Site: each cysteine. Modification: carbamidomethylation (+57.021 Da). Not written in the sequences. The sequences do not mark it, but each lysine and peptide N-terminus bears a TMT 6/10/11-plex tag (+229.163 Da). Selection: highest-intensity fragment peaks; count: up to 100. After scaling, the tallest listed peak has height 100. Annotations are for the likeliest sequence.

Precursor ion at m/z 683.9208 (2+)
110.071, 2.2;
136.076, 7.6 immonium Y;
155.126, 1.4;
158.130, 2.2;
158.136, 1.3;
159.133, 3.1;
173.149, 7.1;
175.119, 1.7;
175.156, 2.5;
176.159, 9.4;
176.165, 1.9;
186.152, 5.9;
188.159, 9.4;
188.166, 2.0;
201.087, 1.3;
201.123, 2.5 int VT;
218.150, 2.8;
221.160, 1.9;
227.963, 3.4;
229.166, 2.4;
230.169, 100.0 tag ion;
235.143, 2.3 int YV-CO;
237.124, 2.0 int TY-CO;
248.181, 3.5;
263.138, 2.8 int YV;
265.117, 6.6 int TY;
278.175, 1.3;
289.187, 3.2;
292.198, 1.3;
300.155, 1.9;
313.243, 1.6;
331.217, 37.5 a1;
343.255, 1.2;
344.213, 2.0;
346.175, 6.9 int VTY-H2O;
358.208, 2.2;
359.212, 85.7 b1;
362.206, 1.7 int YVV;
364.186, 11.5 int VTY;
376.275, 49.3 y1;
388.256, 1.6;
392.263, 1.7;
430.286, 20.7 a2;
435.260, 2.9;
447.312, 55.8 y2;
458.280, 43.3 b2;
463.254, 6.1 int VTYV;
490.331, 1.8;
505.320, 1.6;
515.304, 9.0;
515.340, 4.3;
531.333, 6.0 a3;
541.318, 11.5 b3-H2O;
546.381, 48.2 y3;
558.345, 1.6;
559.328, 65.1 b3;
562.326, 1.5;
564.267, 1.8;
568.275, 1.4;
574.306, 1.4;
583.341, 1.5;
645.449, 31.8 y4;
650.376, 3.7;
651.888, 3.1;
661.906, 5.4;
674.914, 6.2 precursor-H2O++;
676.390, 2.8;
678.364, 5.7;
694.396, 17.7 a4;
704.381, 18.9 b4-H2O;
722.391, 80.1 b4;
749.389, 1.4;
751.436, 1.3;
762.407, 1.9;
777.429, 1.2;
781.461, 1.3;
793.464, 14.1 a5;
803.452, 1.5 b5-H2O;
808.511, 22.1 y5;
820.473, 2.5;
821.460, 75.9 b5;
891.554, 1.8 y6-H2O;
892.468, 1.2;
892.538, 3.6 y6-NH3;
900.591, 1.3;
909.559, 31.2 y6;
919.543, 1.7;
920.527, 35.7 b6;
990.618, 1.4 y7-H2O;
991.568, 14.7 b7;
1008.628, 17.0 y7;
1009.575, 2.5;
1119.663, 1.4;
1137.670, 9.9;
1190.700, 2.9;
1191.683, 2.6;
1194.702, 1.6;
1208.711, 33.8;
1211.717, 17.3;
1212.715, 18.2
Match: EVTYVVAK
Probability: 0.99
Modified residues: only the fixed ones; Bonds covered: 7 of 7; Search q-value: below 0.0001; Residues whose order the peaks leave open: none

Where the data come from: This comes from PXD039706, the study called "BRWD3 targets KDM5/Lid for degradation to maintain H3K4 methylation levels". Origin (species): Drosophila melanogaster. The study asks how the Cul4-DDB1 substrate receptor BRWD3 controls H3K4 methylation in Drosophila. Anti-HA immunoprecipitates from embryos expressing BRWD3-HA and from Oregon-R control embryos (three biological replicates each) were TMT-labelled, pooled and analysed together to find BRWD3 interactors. Sample details: material: embryos; time: 18-24 h after egg laying; extract: anti-HA immunoprecipitation; mixed conditions: BRWD3-HA IP and Oregon-R control IP, 3 replicates each. Proteins were cut into peptides with trypsin. Instrument: Orbitrap Fusion, HCD.